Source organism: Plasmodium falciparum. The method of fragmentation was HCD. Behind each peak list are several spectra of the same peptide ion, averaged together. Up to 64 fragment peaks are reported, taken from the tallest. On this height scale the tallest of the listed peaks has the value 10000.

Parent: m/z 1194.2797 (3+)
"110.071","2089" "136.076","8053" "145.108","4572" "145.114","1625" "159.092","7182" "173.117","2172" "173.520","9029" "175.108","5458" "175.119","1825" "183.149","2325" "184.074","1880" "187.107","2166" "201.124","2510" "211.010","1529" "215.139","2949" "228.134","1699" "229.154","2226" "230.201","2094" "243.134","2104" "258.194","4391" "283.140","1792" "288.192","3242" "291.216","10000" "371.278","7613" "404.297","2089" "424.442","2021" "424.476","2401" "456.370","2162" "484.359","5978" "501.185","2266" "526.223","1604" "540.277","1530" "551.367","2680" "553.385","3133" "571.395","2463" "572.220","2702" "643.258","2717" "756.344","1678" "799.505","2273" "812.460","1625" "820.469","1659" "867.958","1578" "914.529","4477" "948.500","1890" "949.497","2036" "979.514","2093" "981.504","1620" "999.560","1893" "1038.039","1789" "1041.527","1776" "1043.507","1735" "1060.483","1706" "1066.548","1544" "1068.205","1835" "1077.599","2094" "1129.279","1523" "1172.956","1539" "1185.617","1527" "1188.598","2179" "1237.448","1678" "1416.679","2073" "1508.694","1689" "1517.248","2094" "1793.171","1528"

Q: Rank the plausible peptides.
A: [iTRAQ4plex]-ILLSLDDYENWLYDNIEENK[iTRAQ4plex]NM[Oxidation]FIK[iTRAQ4plex], 0.98

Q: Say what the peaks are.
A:
m/z 291.22: y1 +K[iTRAQ4plex]
m/z 404.30: y2 +I
m/z 551.37: y3 +F
m/z 812.46: y5 +NM[Oxidation]
m/z 981.50: y13²⁺
m/z 1038.04: y14²⁺ +L
m/z 258.19: b1 +[iTRAQ4plex]-I
m/z 371.28: b2 +L
m/z 484.36: b3 +L
m/z 571.40: b4 +S
m/z 799.51: b6 +LD
m/z 914.53: b7 +D
m/z 1077.60: b8 +Y
m/z 949.50: y13-CH4SO²⁺
m/z 553.39: b4-H2O
m/z 230.20: a1
m/z 456.37: a3
m/z 1172.96: p-CH4SO³⁺
m/z 1188.60: p-NH3³⁺
m/z 201.12: internal LS
m/z 215.14: internal IE-CO
m/z 228.13: internal NI
m/z 243.13: internal IE
m/z 136.08: Y immonium
m/z 159.09: W immonium
m/z 145.11: tag ion

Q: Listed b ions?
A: b1, b2, b3, b4, b6, b7 and b8.

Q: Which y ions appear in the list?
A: y1, y2, y3, y5, y13 and y14.